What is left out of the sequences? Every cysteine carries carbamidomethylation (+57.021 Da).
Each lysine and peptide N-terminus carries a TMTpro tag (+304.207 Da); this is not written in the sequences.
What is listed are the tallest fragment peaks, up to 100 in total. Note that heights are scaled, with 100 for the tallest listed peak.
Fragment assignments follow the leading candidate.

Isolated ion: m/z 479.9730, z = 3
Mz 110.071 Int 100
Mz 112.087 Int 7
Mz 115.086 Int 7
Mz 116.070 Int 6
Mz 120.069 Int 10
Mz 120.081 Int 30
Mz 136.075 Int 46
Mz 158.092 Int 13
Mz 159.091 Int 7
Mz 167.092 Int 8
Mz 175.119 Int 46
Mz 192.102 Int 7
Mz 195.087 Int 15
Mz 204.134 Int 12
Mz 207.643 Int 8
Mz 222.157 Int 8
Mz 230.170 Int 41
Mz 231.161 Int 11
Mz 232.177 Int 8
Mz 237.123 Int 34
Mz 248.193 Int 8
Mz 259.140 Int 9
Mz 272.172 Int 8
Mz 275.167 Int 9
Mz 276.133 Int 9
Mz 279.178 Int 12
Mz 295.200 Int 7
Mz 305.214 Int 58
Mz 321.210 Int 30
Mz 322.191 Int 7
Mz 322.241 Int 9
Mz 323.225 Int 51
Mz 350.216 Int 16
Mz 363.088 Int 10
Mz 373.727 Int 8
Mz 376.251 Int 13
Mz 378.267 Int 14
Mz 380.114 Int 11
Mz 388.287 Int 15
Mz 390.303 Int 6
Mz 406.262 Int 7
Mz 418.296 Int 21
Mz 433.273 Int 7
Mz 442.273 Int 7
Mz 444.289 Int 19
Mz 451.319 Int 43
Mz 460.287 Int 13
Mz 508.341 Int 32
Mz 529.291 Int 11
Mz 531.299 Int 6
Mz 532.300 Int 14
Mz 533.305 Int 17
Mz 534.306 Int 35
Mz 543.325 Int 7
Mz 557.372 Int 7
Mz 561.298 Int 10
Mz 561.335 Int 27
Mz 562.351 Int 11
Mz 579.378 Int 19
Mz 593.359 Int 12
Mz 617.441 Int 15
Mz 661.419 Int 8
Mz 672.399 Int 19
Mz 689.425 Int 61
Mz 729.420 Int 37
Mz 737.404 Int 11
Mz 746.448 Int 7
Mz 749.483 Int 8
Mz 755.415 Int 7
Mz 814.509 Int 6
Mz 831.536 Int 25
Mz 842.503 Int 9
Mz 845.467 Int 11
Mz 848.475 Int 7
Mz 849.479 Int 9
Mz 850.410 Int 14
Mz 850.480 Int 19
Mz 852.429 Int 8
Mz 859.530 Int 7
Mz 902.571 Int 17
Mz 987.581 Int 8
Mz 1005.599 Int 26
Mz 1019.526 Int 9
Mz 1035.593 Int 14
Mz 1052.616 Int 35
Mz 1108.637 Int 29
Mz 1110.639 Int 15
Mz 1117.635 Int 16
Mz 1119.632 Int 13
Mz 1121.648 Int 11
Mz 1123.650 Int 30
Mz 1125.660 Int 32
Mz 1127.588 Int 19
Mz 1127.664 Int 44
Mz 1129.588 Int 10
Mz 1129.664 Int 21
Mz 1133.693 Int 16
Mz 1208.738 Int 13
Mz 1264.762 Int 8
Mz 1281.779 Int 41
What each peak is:
451.319  y1 +K
508.341  y2 +G
579.378  y3 +A
749.483  y5 +GL
231.161  b1++ +R
689.425  b3 +ID
746.448  b4 +G
373.727  b4++
859.530  b5 +L
987.581  b7 +AG
562.351  y3-NH3
557.372  b2-NH3
672.399  b3-NH3
729.420  b4-NH3
842.503  b5-NH3
831.536  a5
112.087  immonium R-NH3
305.214  intact tag
Match: RIDGLAGK
P(correct): 0.99
Mods: only the fixed ones; Molecular formula: C51[13C]14H114N14[15N]4O17; Theoretical neutral mass: 1436.8960 Da; Mass error: +0.8 ppm; Share of listed intensity explained: 21%; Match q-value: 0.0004; From protein: Intermediate conductance calcium-activated potassium channel protein 4 (Kcnn4, O89109); Location: 393-400; Taxon: Mus musculus; Neutral mass: 1436.897 Da

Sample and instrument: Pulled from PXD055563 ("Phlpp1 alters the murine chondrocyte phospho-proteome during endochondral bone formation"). In terms of species, the sample is from Mus musculus. Sample conditions: material: chondrocytes; extract: total protein (unenriched); fraction: 01. Digestion protease: trypsin. What were the spectra measured on? Orbitrap Fusion Lumos.